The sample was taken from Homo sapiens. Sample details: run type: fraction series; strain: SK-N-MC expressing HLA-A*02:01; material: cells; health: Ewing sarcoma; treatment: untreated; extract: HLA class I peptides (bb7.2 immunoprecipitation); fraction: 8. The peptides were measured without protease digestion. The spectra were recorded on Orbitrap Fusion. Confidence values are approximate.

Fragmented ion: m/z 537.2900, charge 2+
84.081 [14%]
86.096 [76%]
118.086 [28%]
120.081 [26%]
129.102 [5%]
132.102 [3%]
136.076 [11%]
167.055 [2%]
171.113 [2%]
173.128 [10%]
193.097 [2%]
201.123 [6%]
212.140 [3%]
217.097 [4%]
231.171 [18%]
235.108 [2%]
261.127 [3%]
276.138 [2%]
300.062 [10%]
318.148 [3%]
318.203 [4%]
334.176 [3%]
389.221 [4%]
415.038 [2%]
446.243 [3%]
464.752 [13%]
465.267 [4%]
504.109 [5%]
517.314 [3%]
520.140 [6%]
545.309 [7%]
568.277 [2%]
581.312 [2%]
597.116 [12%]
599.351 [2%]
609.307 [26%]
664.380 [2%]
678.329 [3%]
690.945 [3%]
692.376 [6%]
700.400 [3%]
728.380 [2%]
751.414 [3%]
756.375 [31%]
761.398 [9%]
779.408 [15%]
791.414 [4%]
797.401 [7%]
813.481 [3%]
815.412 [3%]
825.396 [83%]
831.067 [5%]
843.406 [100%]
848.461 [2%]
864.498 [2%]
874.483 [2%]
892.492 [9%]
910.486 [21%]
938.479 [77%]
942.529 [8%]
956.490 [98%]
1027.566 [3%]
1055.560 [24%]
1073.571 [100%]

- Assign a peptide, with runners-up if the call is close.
  KM(ox)LGYFSLV
Probability: 99%
Other contenders: nothing close

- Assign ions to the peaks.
  b7 843.41
precursor 1073.57
b8 956.49
b7-H2O 825.40
b8-H2O 938.48
imm L/I 86.10
b6 756.38
y1 118.09
b5 609.31
imm F 120.08
y2 231.17
b7-CH4SO 779.41
imm K-NH3 84.08
imm Y 136.08
int SL-CO 173.13
b8-CH4SO 892.49
b5-CH4SO 545.31
int SL 201.12
b6-CH4SO 692.38
y3 318.20
y4 465.27
b3 389.22
int FS-H2O 217.10
int M(ox)L 261.13
b4 446.24
int LGY 334.18
int M(ox)LG 318.15
b2-CH4SO 212.14
a7 815.41
a5 581.31
b2 276.14
int FS 235.11
a6 728.38
int LG 171.11

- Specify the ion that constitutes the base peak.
  For m/z 843.406, the assignment is b7: the first 7 residues (KMLGYFS), charge 1+.

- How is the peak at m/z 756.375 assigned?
  The identity of the m/z 756.375 peak is b6: the first 6 residues (KMLGYF), charge 1+.

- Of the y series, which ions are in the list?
  y1, y2, y3 and y4.

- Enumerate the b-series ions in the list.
  b2, b3, b4, b5, b6, b7 and b8.